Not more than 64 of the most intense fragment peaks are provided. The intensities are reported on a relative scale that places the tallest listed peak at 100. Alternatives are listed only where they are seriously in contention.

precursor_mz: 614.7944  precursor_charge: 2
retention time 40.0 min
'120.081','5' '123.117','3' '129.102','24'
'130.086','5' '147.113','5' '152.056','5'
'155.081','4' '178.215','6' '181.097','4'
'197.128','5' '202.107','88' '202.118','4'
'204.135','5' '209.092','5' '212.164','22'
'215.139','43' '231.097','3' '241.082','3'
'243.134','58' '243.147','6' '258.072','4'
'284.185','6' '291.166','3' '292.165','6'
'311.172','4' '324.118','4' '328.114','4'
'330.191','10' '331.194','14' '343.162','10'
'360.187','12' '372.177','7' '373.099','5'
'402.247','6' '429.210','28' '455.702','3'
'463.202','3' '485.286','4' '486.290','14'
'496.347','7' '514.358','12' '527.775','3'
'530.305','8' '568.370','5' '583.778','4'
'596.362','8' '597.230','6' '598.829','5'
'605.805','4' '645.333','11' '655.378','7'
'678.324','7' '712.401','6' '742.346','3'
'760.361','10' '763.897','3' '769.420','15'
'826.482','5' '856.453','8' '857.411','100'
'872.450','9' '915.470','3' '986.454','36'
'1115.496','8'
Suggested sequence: LEEPDDQNRI (0.99)
Modifications: none | Precursor error: +0.9 ppm | Cleavages seen: 7 of 9 | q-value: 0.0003 | Taxon: Homo sapiens | Measured neutral mass: 1227.574 Da | Stretches of unproven order: N8-I10
Fragment assignments: a2 at 215.139; b2 at 243.134; int(PDD) at 328.114; b3 at 372.177; y3 at 402.247; y7++ at 429.210; y4 at 530.305; y5 at 645.333; y6-H2O at 742.346; y6 at 760.361; y7 at 857.411; y8 at 986.454; y9 at 1115.496

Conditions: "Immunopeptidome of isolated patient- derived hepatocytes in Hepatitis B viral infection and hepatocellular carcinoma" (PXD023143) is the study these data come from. Sample species: Homo sapiens. Sample details: extract: HLA-I bound peptides (immunoprecipitation). The peptides went into the measurement without being digested by a protease. Run on Orbitrap Fusion Lumos, fragmented with HCD.